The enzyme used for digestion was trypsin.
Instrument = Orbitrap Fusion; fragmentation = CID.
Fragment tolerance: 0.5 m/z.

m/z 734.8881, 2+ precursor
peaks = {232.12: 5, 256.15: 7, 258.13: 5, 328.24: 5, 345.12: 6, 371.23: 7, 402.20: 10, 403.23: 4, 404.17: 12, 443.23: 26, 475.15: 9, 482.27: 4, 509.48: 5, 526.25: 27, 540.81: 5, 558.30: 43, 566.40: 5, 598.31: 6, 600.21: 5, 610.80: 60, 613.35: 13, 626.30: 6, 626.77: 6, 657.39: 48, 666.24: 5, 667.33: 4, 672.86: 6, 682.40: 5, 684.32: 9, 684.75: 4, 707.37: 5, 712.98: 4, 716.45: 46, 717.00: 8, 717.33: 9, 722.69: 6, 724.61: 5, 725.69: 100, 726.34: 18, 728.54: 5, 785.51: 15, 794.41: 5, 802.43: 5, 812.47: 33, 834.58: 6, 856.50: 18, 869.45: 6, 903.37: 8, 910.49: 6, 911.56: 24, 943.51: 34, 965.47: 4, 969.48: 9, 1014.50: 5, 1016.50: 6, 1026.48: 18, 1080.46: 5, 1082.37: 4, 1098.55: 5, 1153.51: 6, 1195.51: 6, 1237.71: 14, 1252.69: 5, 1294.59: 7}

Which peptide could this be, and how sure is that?
VIESALQAVDPNGR
Assignment confidence: 0.95

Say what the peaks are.
y2 (232.12), y3-H2O (328.24), y4 (443.23), b5-H2O (482.27), y5 (558.30), b6 (613.35), y6 (657.39), precursor-H2O^2 (725.69), y7 (728.54), b8-H2O (794.41), b8 (812.47), y8 (856.50), b9 (911.56), y9 (969.48), b10 (1026.48), b12 (1237.71), b13 (1294.59)